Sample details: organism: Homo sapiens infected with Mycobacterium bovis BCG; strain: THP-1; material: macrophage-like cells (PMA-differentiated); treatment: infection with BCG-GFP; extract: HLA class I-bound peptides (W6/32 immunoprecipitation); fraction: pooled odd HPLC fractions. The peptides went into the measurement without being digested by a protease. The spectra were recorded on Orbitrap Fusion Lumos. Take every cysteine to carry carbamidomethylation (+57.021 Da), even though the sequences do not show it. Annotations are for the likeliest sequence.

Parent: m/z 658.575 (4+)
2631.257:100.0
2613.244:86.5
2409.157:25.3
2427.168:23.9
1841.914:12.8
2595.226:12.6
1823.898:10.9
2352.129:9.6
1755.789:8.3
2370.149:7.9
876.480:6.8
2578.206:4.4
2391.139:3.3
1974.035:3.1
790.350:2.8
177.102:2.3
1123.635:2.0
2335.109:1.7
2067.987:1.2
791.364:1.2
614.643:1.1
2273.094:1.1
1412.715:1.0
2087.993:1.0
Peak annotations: 876.480 y6+, 1412.715 y10+, 1841.914 y14+, 614.643 y14+++, 2087.993 y16+ +MD, 2273.094 y18+ +GK, 2370.149 y19+ +P, 2427.168 y20+ +G, 790.350 b8+, 1755.789 b16+, 2067.987 b18+ +RR, 1823.898 y14-H2O+, 2352.129 y19-H2O+, 2409.157 y20-H2O+, 2335.109 b20-H2O+, 177.102 a2+, 2631.257 prec+
Matches:
1) GFGPGKMDSRGEHRQDRRERPY (confidence 90%)
Modified residues: none
Calculated monoisotopic mass: 2630.2633 Da
Cleavages seen: 8 of 21
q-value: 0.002
Protein: RNA-binding protein FUS (FUS, P35637)
Protein positions: 505-526
Precursor neutral mass: 2630.271 Da